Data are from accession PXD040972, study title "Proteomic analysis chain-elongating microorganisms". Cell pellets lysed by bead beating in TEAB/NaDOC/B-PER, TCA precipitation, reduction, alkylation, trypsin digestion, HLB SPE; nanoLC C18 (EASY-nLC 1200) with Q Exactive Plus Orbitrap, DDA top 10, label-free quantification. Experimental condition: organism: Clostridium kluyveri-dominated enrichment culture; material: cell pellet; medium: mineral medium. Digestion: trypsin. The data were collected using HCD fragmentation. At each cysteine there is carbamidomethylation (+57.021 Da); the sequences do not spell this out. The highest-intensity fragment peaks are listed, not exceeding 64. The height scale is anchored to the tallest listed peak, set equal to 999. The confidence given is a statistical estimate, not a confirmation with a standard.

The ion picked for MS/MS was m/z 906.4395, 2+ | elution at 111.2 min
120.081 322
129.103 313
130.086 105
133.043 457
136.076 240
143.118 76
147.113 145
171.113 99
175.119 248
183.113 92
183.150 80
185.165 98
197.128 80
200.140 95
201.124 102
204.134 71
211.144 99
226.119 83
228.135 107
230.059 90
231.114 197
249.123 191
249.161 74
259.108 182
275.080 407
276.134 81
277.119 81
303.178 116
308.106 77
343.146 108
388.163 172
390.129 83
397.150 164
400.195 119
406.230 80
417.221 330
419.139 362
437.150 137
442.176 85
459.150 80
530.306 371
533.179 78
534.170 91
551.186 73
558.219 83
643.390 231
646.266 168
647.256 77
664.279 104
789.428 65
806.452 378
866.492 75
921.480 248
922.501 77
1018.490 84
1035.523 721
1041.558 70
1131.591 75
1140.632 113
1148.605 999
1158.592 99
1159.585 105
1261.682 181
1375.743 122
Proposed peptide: EFCNILNDYLLNQR (99%)
PTMs: only the fixed ones; Chemical formula: C79H122N22O25S; Mass error: -1.5 ppm; Bond coverage: 12 of 13; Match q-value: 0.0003; Order not fixed by the main ion series: E1-F2
Ions assigned: 120.08 -> Imm-F | 133.04 -> Imm-C(cam) | 136.08 -> Imm-Y | 175.12 -> y1 | 200.14 -> internal NI-CO | 228.14 -> internal NI | 249.12 -> a2 | 259.11 -> b2-H2O | 275.08 -> internal CN | 277.12 -> b2 | 303.18 -> y2 | 308.11 -> internal FC | 388.16 -> internal CNI | 400.20 -> y3-NH3 | 417.22 -> y3 | 419.14 -> b3-H2O | 437.15 -> b3 | 530.31 -> y4 | 533.18 -> b4-H2O | 534.17 -> b4-NH3 | 643.39 -> y5 | 646.27 -> b5-H2O | 647.26 -> b5-NH3 | 664.28 -> b5 | 789.43 -> y6-NH3 | 806.45 -> y6 | 921.48 -> y7 | 1018.49 -> y8-NH3 | 1035.52 -> y8 | 1131.59 -> y9-NH3 | 1148.61 -> y9 | 1261.68 -> y10 | 1375.74 -> y11